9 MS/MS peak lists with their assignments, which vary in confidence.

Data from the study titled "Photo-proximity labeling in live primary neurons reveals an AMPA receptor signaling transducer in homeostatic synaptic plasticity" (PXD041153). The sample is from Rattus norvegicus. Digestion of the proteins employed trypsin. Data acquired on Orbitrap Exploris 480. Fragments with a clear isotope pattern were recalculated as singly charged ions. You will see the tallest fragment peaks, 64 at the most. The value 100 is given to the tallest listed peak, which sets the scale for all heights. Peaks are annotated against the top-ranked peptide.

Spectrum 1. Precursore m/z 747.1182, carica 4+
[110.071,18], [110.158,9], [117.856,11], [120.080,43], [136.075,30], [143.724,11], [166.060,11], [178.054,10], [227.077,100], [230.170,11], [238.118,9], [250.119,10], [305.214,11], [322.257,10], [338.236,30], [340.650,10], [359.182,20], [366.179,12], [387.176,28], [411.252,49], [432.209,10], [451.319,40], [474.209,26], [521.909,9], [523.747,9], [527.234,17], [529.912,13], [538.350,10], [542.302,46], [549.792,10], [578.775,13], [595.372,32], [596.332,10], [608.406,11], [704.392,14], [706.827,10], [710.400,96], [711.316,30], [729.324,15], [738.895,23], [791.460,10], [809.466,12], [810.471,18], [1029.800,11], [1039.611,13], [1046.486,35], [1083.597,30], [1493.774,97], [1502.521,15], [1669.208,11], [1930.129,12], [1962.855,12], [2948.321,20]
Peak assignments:
y1: 451.319
y2: 538.350
y3: 595.372
y4: 710.400
y5: 809.466
b3: 366.179
b8 2+: 474.209
b9: 1046.486
b9 2+: 523.747
y5-H2O: 791.460
immonium H: 110.071
immonium F: 120.080
cleaved tag: 305.214
Sequence: LHDEDHTVVASNNGPTFNVEVDGSK(+304.21), 90%
PTMs: a TMTpro tag on K25; Chemical formula: C121[13C]7H198N34[15N]2O46; Mass error: +0.0 ppm; Intensity explained: 30%; Precursor neutral mass: 2984.444 Da

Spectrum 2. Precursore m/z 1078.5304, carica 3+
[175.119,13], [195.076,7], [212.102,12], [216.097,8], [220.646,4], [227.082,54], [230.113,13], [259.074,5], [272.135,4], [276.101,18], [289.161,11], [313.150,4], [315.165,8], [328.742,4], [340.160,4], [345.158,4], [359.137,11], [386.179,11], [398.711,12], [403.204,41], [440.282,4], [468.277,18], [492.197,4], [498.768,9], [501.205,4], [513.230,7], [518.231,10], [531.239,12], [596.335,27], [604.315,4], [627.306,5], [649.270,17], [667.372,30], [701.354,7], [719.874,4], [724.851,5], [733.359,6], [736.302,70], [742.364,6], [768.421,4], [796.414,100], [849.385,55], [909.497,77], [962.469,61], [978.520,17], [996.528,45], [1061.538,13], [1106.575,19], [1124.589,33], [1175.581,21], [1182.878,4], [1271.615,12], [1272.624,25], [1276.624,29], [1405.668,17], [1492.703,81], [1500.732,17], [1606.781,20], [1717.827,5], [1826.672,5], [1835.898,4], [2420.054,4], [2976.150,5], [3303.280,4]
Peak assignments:
y1: 175.119
y2: 289.161
y3: 403.204
y4: 518.231
y5: 649.270
y6: 736.302
y7: 849.385
y8: 962.469
y9: 1061.538
y10: 1175.581
y11: 1276.624
y12: 1405.668
y13: 1492.703
b1: 468.277
b2: 596.335
b3: 667.372
b4: 796.414
b5: 909.497
b6: 996.528
b7: 1124.589
b8: 1271.615
b10: 1500.732
y2-NH3: 272.135
y3-NH3: 386.179
y4-NH3: 501.205
b6-H2O: 978.520
b7-H2O: 1106.575
a1: 440.282
a4: 768.421
int. QT-H2O: 212.102
int. SQ: 216.097
int. QT: 230.113
int. QM(+15.99): 276.101
int. TNV: 315.165
Sequence: (+304.21)-YQAELSQM(+15.99)QTQISETNVILSMDNNR, 99%
PTMs: a TMTpro tag on the N-terminus and oxidation on M8; Chemical formula: C128[13C]7H222N36[15N]2O49S2; Mass error: +0.9 ppm; Intensity explained: 78%; Precursor neutral mass: 3232.569 Da

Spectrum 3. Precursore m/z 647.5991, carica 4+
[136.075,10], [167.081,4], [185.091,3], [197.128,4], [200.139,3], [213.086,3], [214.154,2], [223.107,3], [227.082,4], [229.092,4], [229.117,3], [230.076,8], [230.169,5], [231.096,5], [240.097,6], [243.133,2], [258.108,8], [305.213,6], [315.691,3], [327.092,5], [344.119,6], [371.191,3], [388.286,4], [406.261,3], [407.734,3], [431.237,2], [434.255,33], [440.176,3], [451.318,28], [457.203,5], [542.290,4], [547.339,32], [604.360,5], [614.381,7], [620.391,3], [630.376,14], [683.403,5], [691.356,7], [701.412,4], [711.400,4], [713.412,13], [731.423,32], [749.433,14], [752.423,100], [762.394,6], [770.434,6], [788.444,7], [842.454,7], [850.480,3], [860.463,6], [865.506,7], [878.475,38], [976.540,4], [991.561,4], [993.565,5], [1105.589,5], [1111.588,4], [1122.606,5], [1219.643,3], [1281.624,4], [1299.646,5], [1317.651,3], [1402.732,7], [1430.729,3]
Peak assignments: none
Sequence: no confident match
Precursor neutral mass: 2586.367 Da

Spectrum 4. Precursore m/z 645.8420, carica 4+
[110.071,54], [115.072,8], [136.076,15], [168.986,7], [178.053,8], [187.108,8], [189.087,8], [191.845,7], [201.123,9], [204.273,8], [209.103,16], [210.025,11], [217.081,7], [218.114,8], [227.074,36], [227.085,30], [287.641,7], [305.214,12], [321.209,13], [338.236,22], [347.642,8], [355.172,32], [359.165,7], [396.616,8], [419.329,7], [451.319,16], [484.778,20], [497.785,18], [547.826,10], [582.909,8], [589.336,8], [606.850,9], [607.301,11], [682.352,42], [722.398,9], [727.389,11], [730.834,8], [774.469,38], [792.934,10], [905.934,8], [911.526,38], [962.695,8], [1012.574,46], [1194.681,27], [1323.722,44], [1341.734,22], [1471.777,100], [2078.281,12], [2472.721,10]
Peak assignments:
y2: 218.114
y3: 355.172
y6: 682.352
b4: 774.469
b5: 911.526
b6: 1012.574
b8 2+: 606.850
b9: 1341.734
b6-H2O 2+: 497.785
b8-H2O: 1194.681
b9-H2O: 1323.722
int. TD-CO: 189.087
int. TV: 201.123
int. HA: 209.103
int. TD: 217.081
immonium H: 110.071
cleaved tag: 305.214
Sequence: (+304.21)-LQVEHTVTEEITDVDLVHAQ, 90%
PTMs: a TMTpro tag on the N-terminus; Chemical formula: C106[13C]7H183N27[15N]2O39; Mass error: -0.6 ppm; Intensity explained: 48%; Precursor neutral mass: 2579.339 Da

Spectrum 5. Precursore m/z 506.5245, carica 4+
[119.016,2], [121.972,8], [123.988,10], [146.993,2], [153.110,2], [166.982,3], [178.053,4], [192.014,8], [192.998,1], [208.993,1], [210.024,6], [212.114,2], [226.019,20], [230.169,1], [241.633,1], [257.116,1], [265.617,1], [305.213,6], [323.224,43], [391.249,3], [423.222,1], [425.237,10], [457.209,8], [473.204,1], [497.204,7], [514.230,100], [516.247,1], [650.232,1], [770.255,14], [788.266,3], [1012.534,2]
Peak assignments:
cleaved tag: 305.213
Sequence: (+304.21)-VSVSVSTSHTTISGGGSR, 60%
Precursor neutral mass: 2022.069 Da

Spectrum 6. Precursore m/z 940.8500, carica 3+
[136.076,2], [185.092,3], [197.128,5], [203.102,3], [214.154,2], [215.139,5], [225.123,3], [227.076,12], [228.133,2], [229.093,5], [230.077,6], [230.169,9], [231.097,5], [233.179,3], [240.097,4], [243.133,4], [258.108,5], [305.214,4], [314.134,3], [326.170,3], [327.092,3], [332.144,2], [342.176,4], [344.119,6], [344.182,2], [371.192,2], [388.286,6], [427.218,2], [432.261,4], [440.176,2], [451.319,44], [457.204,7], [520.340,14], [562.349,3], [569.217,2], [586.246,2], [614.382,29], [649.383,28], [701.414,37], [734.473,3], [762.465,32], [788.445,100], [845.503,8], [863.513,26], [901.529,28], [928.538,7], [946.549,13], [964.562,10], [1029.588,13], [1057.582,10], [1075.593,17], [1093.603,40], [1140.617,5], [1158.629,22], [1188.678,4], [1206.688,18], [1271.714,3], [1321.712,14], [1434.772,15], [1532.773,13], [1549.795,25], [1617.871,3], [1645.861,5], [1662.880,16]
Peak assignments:
y1: 451.319
y2: 614.382
y3: 701.414
y4: 788.445
y5: 901.529
y6: 1029.588
y7: 1158.629
y8: 1271.714
b2: 520.340
b3: 649.383
b4: 762.465
b5: 863.513
b5 2+: 432.261
b6: 964.562
b7: 1093.603
b8: 1206.688
b9: 1321.712
b11: 1549.795
b12: 1662.880
y7-H2O: 1140.617
b5-H2O: 845.503
b6-H2O: 946.549
b7-H2O: 1075.593
b8-H2O: 1188.678
b11-NH3: 1532.773
b12-NH3: 1645.861
a4: 734.473
int. TT-H2O: 185.092
int. LT-H2O: 197.128
int. TT: 203.102
int. LT: 215.139
int. EL-H2O: 225.123
int. NI: 228.133
int. NN: 229.093
int. DN: 230.077
int. TE: 231.097
int. EQ-H2O: 240.097
int. EL: 243.133
int. EQ: 258.108
int. TTE-H2O: 314.134
int. ELT-H2O: 326.170
int. TTE: 332.144
int. NNI: 342.176
int. DNN: 344.119
int. ELT: 344.182
int. IEQ: 371.192
int. IDNN: 457.204
int. K(+304.21)E: 562.349
immonium Y: 136.076
cleaved tag: 305.214
Sequence: SK(+304.21)ELTTEIDNNIEQISSYK(+304.21), 90%
PTMs: a TMTpro tag on K2 and a TMTpro tag on K19; Chemical formula: C110[13C]14H204N26[15N]4O43; Mass error: +8.2 ppm; Intensity explained: 89%; Precursor neutral mass: 2819.528 Da

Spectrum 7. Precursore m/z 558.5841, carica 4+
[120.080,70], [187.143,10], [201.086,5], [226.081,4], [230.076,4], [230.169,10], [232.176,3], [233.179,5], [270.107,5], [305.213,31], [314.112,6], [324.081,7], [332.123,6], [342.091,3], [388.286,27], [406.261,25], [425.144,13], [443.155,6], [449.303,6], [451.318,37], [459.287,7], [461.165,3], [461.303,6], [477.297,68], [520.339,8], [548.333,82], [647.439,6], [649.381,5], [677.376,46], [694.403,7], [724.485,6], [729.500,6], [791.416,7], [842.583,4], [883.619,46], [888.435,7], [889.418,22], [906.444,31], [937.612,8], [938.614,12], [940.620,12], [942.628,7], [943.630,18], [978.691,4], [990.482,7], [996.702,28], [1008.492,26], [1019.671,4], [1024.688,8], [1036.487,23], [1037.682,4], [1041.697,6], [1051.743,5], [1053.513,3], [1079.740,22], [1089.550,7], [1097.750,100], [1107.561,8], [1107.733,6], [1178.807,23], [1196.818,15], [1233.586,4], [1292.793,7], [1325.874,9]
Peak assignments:
y1: 451.318
y2: 883.619
y3: 996.702
y4: 1079.740
y5: 1178.807
y6: 1325.874
b1: 406.261
b2: 477.297
b3: 548.333
b4: 677.376
b5: 791.416
b6: 906.444
b7: 1053.513
y3-H2O: 978.691
b2-H2O: 459.287
b6-H2O: 888.435
b6-NH3: 889.418
b7-NH3: 1036.487
a2: 449.303
a3: 520.339
a4: 649.381
int. AE: 201.086
int. ND: 230.076
immonium F: 120.080
cleaved tag: 305.213
Sequence: (+304.21)-TAAENDFVT(-18.01)LK(+304.21)K(+304.21), 85%
PTMs: a TMTpro tag on the N-terminus, dehydration on T9, a TMTpro tag on K11 and a TMTpro tag on K12; Chemical formula: C83[13C]21H170N18[15N]6O28; Mass error: -3.1 ppm; Intensity explained: 60%; Precursor neutral mass: 2230.307 Da

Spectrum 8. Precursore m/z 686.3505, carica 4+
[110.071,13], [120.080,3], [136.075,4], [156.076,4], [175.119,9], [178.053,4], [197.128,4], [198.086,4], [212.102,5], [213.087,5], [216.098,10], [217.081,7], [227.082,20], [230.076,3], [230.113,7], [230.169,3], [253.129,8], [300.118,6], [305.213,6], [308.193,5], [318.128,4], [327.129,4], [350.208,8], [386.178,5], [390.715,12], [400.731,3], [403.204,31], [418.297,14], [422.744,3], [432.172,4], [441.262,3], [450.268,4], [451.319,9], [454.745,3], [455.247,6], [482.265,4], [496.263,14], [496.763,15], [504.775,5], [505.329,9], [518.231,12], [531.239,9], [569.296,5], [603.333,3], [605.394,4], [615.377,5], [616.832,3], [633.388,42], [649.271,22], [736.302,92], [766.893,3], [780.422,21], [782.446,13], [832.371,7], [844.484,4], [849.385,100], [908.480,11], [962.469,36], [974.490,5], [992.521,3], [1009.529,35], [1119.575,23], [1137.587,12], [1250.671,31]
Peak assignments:
y1: 175.119
y3: 403.204
y4: 518.231
y5: 649.271
y6: 736.302
y7: 849.385
y8: 962.469
b1: 418.297
b2: 505.329
b3: 633.388
b4: 780.422
b5: 908.480
b6: 1009.529
b7: 1137.587
b8: 1250.671
y3-NH3: 386.178
b3-H2O: 615.377
b5-CH4SO: 844.484
b7-H2O: 1119.575
a3: 605.394
int. SQ-H2O: 198.086
int. QT-H2O: 212.102
int. SQ: 216.098
int. SE: 217.081
int. DN: 230.076
int. QT: 230.113
int. SET-H2O: 300.118
int. SET: 318.128
int. SETN: 432.172
cleaved tag: 305.213
Sequence: (+304.21)-LSQM(+15.99)QTQISETNVILSMDNNR, 99%
PTMs: a TMTpro tag on the N-terminus and oxidation on M4; Chemical formula: C106[13C]7H193N31[15N]2O41S2; Mass error: +2.9 ppm; Intensity explained: 73%; Precursor neutral mass: 2741.373 Da

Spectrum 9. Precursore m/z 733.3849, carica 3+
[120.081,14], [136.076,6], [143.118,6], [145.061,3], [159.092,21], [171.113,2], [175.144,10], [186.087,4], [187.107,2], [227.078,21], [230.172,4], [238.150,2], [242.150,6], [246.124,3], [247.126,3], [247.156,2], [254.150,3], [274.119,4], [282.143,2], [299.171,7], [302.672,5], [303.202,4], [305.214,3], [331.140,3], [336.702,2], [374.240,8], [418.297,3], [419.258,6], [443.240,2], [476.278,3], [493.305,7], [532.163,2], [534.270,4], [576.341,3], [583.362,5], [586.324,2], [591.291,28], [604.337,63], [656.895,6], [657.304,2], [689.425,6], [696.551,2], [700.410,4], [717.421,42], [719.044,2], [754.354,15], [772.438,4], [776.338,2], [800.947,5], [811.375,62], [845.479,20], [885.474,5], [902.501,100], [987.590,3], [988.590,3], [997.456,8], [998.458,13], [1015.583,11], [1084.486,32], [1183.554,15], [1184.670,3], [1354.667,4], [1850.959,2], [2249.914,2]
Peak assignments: none
Sequence: none found
Precursor neutral mass: 2197.133 Da